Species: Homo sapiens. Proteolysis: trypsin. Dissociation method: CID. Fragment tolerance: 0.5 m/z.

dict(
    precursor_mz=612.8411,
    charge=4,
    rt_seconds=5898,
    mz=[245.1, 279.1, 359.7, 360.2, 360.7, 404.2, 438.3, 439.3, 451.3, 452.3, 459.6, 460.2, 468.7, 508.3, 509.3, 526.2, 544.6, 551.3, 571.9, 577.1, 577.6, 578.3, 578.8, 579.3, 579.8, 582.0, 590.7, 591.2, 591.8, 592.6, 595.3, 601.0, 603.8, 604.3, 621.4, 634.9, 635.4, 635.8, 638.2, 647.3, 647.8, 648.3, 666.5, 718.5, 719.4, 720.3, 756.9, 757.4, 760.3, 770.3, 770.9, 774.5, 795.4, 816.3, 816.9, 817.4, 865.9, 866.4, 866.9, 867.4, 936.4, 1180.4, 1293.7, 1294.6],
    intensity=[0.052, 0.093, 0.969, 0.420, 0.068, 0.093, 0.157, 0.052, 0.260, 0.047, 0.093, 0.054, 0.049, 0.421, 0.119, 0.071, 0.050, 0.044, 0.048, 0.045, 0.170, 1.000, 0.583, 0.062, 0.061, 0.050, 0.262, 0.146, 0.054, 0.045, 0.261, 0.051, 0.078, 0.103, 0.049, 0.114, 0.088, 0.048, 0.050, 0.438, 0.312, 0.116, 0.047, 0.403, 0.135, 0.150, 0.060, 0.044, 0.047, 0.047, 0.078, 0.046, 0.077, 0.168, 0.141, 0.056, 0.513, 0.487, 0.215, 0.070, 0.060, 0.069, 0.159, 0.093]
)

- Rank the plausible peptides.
  [+304.2071]-ATNESEDEIPQLVPIGK[+304.2071]
Reliability: very strong, 99%
Not ruled out: nothing close

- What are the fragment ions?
  451.3 → y1+ +K[+304.2071]
508.3 → y2+ +G
621.4 → y3+ +I
718.5 → y4+ +P
359.7 → y4++
578.3 → y8++
634.9 → y9++ +I
756.9 → y11++ +DE
720.3 → b4+
404.2 → b5++ +S
936.4 → b6+ +E
1180.4 → b8+ +DE
590.7 → b8++
1293.7 → b9+ +I
647.3 → b9++
816.3 → b12++ +PQL
865.9 → b13++ +V
604.3 → y3-NH3+
452.3 → y1+ 13C
509.3 → y2+ 13C
719.4 → y4+ 13C
1294.6 → b9+ 13C

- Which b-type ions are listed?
  b4, b5, b6, b8, b9, b12 and b13.

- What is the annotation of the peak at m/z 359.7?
  Peak at m/z 359.7, assigned y4++: the last 4 residues (PIGK), charge 2+.

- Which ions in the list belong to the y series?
  y1, y2, y3, y4, y8, y9 and y11.

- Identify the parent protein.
  Ribosomal L1 domain-containing protein 1 (RSL1D1, O76021), residues 357 to 373.